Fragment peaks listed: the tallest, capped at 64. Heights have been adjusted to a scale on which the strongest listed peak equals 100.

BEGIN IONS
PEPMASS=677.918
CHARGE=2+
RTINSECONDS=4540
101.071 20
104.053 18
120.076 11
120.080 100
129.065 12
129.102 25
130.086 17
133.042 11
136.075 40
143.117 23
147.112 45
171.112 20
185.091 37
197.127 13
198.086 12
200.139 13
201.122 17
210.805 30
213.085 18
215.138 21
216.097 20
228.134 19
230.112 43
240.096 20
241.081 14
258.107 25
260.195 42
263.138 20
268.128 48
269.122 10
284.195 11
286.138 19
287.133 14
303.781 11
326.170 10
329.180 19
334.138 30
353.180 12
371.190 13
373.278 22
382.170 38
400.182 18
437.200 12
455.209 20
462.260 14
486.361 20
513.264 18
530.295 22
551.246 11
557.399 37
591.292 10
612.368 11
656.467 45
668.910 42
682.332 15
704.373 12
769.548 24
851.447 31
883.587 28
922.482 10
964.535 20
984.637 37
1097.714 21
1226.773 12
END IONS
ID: QELTNLVALLLK
Confidence in the match: 0.99
PTMs: none; Chemical formula: C62H111N15O18; Intensity explained: 54%; Stretches of unproven order: none
Peaks accounted for: 101.071 [a1]; 129.102 [y1-H2O]; 130.086 [y1-NH3]; 143.117 [VA-CO internal]; 147.112 [y1]; 171.112 [VA internal]; 197.127 [LT-H2O internal]; 198.086 [TN-H2O internal]; 200.139 [NL-CO internal]; 215.138 [LT internal]; 216.097 [TN internal]; 228.134 [NL internal]; 230.112 [a2]; 240.096 [b2-H2O]; 241.081 [b2-NH3]; 258.107 [b2]; 260.195 [y2]; 284.195 [LVA internal]; 329.180 [LTN internal]; 353.180 [b3-H2O]; 371.190 [b3]; 373.278 [y3]; 455.209 [b4-NH3]; 486.361 [y4]; 557.399 [y5]; 656.467 [y6]; 668.910 [precursor-H2O 2+]; 682.332 [b6-NH3]; 769.548 [y7]; 883.587 [y8]; 964.535 [b9-H2O]; 984.637 [y9]; 1097.714 [y10]; 1226.773 [y11]

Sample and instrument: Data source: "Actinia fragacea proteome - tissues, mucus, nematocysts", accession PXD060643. The sample material stems from Actinia fragacea. Protease for the digest: trypsin. Peptides were fragmented with HCD and the spectra were recorded on Q Exactive HF.